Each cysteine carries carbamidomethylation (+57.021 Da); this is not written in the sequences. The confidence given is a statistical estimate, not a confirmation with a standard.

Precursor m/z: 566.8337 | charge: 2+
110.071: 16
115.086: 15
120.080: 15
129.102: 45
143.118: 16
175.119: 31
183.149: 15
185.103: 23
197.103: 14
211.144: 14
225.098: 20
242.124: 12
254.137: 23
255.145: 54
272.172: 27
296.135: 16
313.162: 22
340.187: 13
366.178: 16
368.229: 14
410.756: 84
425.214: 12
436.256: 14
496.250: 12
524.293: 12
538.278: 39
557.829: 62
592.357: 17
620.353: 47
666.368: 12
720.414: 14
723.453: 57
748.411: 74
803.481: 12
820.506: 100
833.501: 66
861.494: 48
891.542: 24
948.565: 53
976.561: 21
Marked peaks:
175.119	y1 +R
272.172	y2 +P
723.453	y6
820.506	y7 +P
410.756	y7^2
891.542	y8 +A
948.565	y9 +G
185.103	b1 +(fo)-R
242.124	b2 +G
313.162	b3 +A
254.137	b5^2 +PP
620.353	b6 +L
748.411	b7 +Q
861.494	b8 +L
255.145	y2-NH3
368.229	y3-NH3
803.481	y7-NH3
225.098	b2-NH3
296.135	b3-NH3
592.357	a6
720.414	a7
833.501	a8
557.829	prec-H2O^2
183.149	internal PL-CO
211.144	internal PL
436.256	internal PPLQ
Suggested sequence: (fo)-RGAPPLQLPR, 0.90
Modifications: formylation on the N-terminus | Elemental formula: C50H85N17O13 | Precursor mass error: +1.4 ppm | Intensity explained: 78% | Backbone bonds with an ion: 9 of 9 | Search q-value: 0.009 | From protein: Forkhead box protein K2 (FOXK2, Q01167) | Position in protein: 130-139 | Precursor neutral mass: 1131.653 Da

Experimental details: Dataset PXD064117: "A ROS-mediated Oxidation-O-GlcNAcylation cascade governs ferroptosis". Source species: Homo sapiens. Sample details: material: immunoprecipitated FOXK2 protein; extract: FOXK2 immunoprecipitation, S-Trap digest. enzyme=trypsin. Spectra were acquired by HCD fragmentation; the instrument was Orbitrap Fusion Lumos.